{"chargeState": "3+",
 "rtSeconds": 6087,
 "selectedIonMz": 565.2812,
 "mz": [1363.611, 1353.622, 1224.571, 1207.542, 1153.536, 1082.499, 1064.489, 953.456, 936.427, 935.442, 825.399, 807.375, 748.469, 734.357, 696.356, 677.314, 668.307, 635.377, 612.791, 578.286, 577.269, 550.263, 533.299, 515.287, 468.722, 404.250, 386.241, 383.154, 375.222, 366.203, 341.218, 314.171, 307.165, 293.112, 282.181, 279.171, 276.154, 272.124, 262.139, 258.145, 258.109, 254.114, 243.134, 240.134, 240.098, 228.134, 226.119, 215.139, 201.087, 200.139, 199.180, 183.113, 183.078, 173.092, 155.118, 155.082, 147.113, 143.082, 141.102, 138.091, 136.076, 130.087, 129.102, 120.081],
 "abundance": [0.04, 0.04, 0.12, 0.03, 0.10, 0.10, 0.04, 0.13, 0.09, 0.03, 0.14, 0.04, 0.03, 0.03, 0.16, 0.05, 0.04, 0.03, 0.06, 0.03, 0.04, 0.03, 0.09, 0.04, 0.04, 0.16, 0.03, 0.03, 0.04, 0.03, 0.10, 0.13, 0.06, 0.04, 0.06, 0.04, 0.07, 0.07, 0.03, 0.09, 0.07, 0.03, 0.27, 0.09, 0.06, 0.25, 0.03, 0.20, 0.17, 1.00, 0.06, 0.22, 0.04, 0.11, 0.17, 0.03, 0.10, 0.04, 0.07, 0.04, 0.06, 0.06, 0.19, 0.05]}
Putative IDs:
1. NLIEAAEQEYEKEK	secure
Formula: C73H116N18O28
Calculated mass: 1692.8206 Da
Mass error: +0.7 ppm
Bonds covered: 11 of 13
Order taken from the database: N1-L2, Y10-E11
Fragment annotation:
y_1: 147.113
y_2: 276.154
y_3: 404.250
y_5: 696.356
y_6: 825.399
y_7: 953.456
y_8: 1082.499
y_9: 1153.536
y_9^2: 577.269
y_10: 1224.571
y_10^2: 612.791
y_11: 1353.622
y_11^2: 677.314
b_2: 228.134
b_3: 341.218
y_1-H2O: 129.102
y_1-NH3: 130.087
y_2-H2O: 258.145
y_3-H2O: 386.241
y_4-H2O: 515.287
y_7-H2O: 935.442
y_7-NH3: 936.427
y_7-NH3^2: 468.722
y_8-H2O: 1064.489
y_10-NH3: 1207.542
y_11-H2O^2: 668.307
a_2: 200.139
internal AA: 143.082
internal EA-CO: 173.092
internal EA-H2O: 183.078
internal EA: 201.087
internal IE-CO: 215.139
internal EQ-H2O: 240.098
internal IE: 243.134
internal EAA-H2O: 254.114
internal EQ: 258.109
internal EAA: 272.124
internal EY: 293.112
internal IEA: 314.171
imm(Y): 136.076

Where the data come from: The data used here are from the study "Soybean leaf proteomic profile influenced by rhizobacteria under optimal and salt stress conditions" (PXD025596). The sample was taken from Glycine max. Conditions of this sample: material: leaf; setting: growth chamber, vermiculite; time: 28 days after planting. The proteins had been digested by trypsin. Instrument used: Q Exactive HF.